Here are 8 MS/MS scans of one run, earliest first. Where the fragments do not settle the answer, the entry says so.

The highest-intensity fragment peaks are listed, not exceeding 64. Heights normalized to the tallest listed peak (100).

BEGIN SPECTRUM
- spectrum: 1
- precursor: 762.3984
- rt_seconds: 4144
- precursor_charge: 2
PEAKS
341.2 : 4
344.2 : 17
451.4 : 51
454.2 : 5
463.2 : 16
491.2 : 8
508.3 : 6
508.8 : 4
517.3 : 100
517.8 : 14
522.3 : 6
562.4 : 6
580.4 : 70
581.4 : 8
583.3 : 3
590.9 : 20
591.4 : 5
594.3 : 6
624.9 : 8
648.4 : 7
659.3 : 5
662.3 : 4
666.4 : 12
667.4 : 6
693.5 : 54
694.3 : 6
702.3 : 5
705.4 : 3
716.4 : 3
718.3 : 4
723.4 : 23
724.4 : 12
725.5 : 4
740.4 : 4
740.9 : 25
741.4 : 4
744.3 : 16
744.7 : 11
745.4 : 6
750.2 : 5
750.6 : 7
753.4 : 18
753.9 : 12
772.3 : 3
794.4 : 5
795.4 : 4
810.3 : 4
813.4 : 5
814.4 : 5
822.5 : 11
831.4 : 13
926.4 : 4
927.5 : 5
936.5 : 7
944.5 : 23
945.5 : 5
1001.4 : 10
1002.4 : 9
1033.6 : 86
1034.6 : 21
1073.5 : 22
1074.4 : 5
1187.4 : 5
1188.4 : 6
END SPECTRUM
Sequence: IDDFPNELEK[TMTpro]
Conf.: 99%
Mass error: -1.1 ppm; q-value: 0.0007; Residues the ladder does not order: I1-D2
Peak identities: 517.3 y6^2, 1033.6 y6, 580.4 y2, 693.5 y3, 451.4 y1, 944.5 b8, 1073.5 b9, 1034.6 y6 M+1, 590.9 y7^2, 753.4 precursor-H2O^2, 344.2 b3, 463.2 a4, 831.4 b7, 822.5 y4, 581.4 y2 M+1, 491.2 b4, 936.5 y5, 648.4 y8^2, 694.3 y3 M+1, 562.4 y2-H2O, 702.3 b6, 1074.4 b9 M+1, 814.4 b7-NH3, 945.5 b8 M+1, 813.4 b7-H2O, 927.5 b8-NH3, 926.4 b8-H2O

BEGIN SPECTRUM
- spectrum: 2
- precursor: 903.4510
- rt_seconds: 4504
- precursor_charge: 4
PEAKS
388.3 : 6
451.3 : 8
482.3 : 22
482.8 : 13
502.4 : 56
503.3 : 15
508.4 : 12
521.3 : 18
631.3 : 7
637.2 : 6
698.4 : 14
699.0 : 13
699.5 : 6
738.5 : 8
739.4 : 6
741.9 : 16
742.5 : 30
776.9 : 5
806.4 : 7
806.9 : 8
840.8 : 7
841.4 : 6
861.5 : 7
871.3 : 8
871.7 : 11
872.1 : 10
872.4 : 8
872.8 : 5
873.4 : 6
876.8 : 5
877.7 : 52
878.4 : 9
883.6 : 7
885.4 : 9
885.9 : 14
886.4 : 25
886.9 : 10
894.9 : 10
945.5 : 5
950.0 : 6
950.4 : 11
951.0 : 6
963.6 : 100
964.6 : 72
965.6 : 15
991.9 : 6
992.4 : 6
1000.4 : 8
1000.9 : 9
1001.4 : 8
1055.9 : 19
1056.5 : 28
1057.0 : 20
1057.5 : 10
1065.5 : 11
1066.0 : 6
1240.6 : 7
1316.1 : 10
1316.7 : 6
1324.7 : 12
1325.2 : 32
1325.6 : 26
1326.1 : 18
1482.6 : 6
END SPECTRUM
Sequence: [TMTpro]-SEPQS[Phospho]PTEELSEAETESK[TMTpro]PQTEGK[TMTpro]
Conf.: 70%
Not ruled out: [TMTpro]-SEPQSPTEELS[Phospho]EAETESK[TMTpro]PQTEGK[TMTpro], probability 10%; another sequence or form, probability 20%
Too few site-determining ions to place the modification firmly.
Peak identities (first sequence): 963.6 y6, 964.6 y6 M+1, 482.3 y6^2, 1055.9 b16-H2O^2 or y14-H2O^2, 521.3 b2, 741.9 y8^2 or b10^2, 698.4 y7^2, 508.4 y2, 1324.7 b18^2 or b19-H3PO4^2, 1000.9 b15^2, 885.4 b13^2 or a5, 738.5 y4, 451.3 y1, 806.4 y9^2, 1240.6 b8, 1482.6 b10, 637.2 y3, 945.5 y6-H2O

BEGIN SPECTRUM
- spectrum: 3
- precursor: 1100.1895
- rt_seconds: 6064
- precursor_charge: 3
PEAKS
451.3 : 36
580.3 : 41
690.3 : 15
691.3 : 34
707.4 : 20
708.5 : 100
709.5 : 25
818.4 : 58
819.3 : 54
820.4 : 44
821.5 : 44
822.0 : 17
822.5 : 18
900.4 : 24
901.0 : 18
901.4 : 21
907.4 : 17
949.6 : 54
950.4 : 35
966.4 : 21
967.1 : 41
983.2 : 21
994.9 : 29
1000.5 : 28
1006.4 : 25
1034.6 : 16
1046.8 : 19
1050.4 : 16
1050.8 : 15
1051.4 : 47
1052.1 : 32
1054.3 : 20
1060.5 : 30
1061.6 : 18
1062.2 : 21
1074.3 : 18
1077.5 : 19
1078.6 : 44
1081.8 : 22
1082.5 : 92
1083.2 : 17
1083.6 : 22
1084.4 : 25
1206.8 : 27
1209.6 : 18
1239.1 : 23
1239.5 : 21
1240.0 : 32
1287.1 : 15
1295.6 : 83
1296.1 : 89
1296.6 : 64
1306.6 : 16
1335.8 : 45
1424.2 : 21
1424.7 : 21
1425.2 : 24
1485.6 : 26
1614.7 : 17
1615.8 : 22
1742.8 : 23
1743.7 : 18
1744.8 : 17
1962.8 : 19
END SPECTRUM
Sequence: [TMTpro]-C[Carbamidomethyl]LELEEMM[Oxidation]EEQGYEEQQIQEK[TMTpro] selected as M+1
Conf.: 70%
Not ruled out: [TMTpro]-C[Carbamidomethyl]LELEEM[Oxidation]MEEQGYEEQQIQEK[TMTpro] selected as M+1, probability 25%
Too few site-determining ions to place the modification firmly.
Peak identities (first sequence): 708.5 y3, 1295.6 b18^2, 949.6 y5, 1335.8 y8, 1078.6 b6, 580.3 y2, 451.3 y1, 950.4 y5 M+1, 1240.0 y17^2, 1060.5 b6-H2O or y6-NH3, 1206.8 y7, 1485.6 b9, 709.5 y3 M+1, 900.4 b12^2, 1742.8 b11, 1239.1 b17^2, 1424.2 b20^2, 707.4 b3, 1046.8 b14^2, 1962.8 b13, 1077.5 y6, 1209.6 b7, 1743.7 b11 M+1, 1614.7 b10, 907.4 y12^2

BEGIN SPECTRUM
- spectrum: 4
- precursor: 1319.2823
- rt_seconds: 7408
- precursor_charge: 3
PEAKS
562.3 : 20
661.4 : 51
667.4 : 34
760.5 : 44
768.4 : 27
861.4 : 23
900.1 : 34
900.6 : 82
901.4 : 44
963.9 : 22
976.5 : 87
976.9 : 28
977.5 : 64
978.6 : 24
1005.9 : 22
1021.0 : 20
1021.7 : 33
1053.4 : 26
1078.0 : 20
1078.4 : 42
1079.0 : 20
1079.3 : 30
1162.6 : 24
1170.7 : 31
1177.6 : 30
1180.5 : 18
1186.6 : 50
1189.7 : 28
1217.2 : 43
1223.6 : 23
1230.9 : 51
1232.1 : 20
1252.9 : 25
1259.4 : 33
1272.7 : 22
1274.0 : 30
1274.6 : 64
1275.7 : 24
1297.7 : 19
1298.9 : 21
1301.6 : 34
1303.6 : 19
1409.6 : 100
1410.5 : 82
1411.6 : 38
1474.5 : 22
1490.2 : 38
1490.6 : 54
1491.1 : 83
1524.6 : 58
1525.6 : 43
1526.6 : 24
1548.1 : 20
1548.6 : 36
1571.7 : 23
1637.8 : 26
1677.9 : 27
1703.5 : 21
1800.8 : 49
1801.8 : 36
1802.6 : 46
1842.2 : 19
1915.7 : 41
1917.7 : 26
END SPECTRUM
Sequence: [TMTpro]-GSLVVTN[Deamidated]GGVEHDLDQIDYIDSC[Carbamidomethyl]TAEEEEAEVR selected as M+1
Conf.: 90%
Residues the ladder does not order: G1-L3, T6-N7, G8-V10, E11-D15, S22-C23, T24-R33
Peak identities: 1409.6 y12, 976.5 b7, 1410.5 y12 M+1, 1524.6 y13, 1490.6 y26^2, 661.4 b4, 1800.8 y15, 760.5 b5, 1525.6 y13 M+1, 1915.7 y16, 1801.8 y15 M+1, 900.1 b15^2, 1274.0 b21^2, 1189.7 b10, 1637.8 y14, 1162.6 y10, 861.4 y7 or b6, 963.9 b16^2, 1005.9 y17-H2O^2, 1079.0 y18^2, 1078.0 b18^2, 1548.1 y27^2 or b26^2, 562.3 b3, 1021.0 b17^2

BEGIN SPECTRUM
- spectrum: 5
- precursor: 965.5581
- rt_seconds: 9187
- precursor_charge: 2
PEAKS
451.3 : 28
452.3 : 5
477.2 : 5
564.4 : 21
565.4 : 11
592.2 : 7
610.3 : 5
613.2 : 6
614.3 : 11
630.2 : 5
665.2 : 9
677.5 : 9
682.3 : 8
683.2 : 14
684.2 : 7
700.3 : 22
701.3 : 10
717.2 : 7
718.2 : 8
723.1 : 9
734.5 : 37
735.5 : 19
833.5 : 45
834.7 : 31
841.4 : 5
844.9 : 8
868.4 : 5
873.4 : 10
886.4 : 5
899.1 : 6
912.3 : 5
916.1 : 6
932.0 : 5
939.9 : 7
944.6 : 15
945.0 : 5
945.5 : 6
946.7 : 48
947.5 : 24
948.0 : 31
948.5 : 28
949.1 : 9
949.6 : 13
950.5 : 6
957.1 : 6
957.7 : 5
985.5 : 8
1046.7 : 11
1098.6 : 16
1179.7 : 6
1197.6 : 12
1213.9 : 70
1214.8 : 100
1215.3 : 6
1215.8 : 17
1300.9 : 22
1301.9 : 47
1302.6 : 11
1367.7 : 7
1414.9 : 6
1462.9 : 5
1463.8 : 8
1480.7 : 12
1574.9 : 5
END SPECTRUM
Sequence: NAGNC[Carbamidomethyl]LSPAVIVGLLK[TMTpro]
Conf.: 99%
Mass error: -1.3 ppm; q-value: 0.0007; Residues the ladder does not order: N1-L6, P8-V10
Peak identities: 1213.9 y9, 946.7 y6, 833.5 y5, 734.5 y4, 834.7 y5 M+1, 451.3 y1, 947.5 y6 M+1, 1300.9 y10, 700.3 b7-NH3, 564.4 y2, 735.5 y4 M+1, 701.3 b7-NH3 M+1, 677.5 y3, 717.2 b7, 1179.7 b12-NH3, 613.2 b6-NH3, 630.2 b6, 452.3 y1 M+1, 1462.9 b15-NH3, 868.4 b9-NH3

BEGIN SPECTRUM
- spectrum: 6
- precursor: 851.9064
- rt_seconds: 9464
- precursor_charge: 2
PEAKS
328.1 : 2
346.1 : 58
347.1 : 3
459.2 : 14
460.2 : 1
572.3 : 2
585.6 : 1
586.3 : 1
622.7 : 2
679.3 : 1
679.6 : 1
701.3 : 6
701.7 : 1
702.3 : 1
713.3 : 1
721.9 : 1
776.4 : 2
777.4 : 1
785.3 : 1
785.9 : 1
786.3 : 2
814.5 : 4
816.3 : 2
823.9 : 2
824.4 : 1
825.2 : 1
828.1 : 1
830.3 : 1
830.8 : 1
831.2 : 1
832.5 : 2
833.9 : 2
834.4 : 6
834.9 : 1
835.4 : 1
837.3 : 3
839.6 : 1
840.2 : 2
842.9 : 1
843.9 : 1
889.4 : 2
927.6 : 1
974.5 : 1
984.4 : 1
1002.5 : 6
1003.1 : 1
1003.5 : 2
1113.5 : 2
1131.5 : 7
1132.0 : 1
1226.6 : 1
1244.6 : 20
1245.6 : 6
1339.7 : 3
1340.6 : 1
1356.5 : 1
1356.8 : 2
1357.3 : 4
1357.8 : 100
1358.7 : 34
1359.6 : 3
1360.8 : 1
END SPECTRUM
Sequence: IDGVEDM[Oxidation]LLELLPDD
Conf.: 90%
Mass error: -2.1 ppm; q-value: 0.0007; Residues the ladder does not order: I1-M7, P13-D15
Peak identities: 1357.8 b12, 346.1 y3, 1358.7 b12 M+1, 1244.6 b11, 459.2 y4, 1131.5 b10, 1245.6 b11 M+1, 1002.5 b9, 701.3 y6, 814.5 y7, 1339.7 b12-H2O, 572.3 y5, 776.4 b7, 460.2 y4 M+1, 777.4 b7 M+1, 1340.6 b12-H2O M+1

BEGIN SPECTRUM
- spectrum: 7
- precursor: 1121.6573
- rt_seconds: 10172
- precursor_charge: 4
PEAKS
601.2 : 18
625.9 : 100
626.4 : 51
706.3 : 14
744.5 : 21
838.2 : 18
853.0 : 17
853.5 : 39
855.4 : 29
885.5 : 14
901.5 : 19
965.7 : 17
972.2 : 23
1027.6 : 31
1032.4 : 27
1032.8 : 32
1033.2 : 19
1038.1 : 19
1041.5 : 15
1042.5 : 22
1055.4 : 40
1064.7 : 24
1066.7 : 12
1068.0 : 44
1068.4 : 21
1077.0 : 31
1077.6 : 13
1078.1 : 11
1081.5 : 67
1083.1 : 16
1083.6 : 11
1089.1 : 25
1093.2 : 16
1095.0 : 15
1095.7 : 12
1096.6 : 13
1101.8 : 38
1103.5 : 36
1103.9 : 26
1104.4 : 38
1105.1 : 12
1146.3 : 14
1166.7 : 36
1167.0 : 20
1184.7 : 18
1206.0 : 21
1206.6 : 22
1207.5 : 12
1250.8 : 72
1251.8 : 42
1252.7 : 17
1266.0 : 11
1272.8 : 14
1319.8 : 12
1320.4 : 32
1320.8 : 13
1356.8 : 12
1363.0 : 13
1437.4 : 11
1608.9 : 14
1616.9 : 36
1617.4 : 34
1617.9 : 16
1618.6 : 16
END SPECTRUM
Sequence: [TMTpro]-LLQPFQPGSK[TMTpro]PPFLATPPLPPLQSAPPPSQPPVK[TMTpro] selected as M+2
Conf.: 25%
Not ruled out: [TMTpro]-LLQ[Deamidated]PFQPGSK[TMTpro]PPFLATPPLPPLQSAPPPSQPPVK[TMTpro] selected as M+1, probability 15%; [TMTpro]-LLQPFQ[Deamidated]PGSK[TMTpro]PPFLATPPLPPLQSAPPPSQPPVK[TMTpro] selected as M+1, probability 15%; another sequence or form, probability 45%
A deamidated peptide is hard to tell from a heavier isotope of the unmodified one.
Peak identities (first sequence): 625.9 y9^2, 1250.8 y9, 1251.8 y9 M+1, 853.5 b10^2, 1616.9 b25^2, 1166.7 b16^2, 1027.6 y17^2, 744.5 y4, 901.5 b11^2, 885.5 b5-H2O, 1272.8 b9, 1319.8 b19^2

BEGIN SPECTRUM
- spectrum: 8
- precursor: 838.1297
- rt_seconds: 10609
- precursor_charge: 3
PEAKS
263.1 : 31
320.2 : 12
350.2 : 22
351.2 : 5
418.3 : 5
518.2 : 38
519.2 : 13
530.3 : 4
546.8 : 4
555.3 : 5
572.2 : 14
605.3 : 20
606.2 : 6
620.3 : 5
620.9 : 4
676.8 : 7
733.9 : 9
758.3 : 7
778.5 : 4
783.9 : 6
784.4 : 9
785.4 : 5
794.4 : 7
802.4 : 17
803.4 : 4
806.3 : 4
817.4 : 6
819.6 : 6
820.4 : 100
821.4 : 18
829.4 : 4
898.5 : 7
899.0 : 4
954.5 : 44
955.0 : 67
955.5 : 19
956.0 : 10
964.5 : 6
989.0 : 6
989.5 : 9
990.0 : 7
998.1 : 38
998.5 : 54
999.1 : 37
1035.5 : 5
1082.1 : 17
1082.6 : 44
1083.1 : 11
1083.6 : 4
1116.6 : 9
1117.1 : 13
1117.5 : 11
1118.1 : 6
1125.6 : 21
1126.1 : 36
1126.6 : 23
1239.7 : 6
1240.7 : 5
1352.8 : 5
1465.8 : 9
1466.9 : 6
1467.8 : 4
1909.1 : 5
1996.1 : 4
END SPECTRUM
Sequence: [TMTpro]-LAAGSLFAGFLITNNISPASPF
Conf.: 90%
Mass error: -1.0 ppm; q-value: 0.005; Residues the ladder does not order: A2-L6, G9-F10, N14-I16, P18-A19, P21-F22
Peak identities: 955.0 b16^2, 998.5 b17^2, 518.2 y5, 1126.1 b20^2, 263.1 y2, 350.2 y3, 605.3 y6, 1082.1 b19^2, 519.2 y5 M+1, 784.4 b13^2, 1465.8 b12, 733.9 b12^2, 1116.6 b20-H2O^2, 676.8 b11^2, 989.0 b17-H2O^2, 817.4 b6, 1239.7 b10, 964.5 b7, 1466.9 b12 M+1, 606.2 y6 M+1, 1240.7 b10 M+1, 1035.5 b8, 351.2 y3 M+1, 1352.8 b11, 418.3 b1

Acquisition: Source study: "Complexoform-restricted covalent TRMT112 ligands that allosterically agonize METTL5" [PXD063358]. The material is from Homo sapiens. Ramos cells treated with competitors (50 µM, 3 h) then alkyne probes (10 µM, 1 h); lysate click-conjugated to biotin-azide, streptavidin-enriched, on-bead trypsin digest, TMT labelled, fractionated; C18 nanoLC, Orbitrap MS3-based TMT quantification. Sample conditions: strain: Ramos; material: cells; extract: streptavidin enrichment of probe-labelled proteins (protein-directed ABPP); method: TMT multiplex, MS3, Orbitrap; multiplexed conditions: DMSO or competitors FWG-1A, FWG-1B, FWG-2A, FWG-2B (50 µM, 3 h) followed by alkyne probes FWG-3A, FWG-3B, FWG-4A, FWG-4B (10 µM, 1 h); fraction: 03. Digestion: trypsin. The method of fragmentation was CID. Fragments were measured at unit resolution, so match them within 0.5 m/z.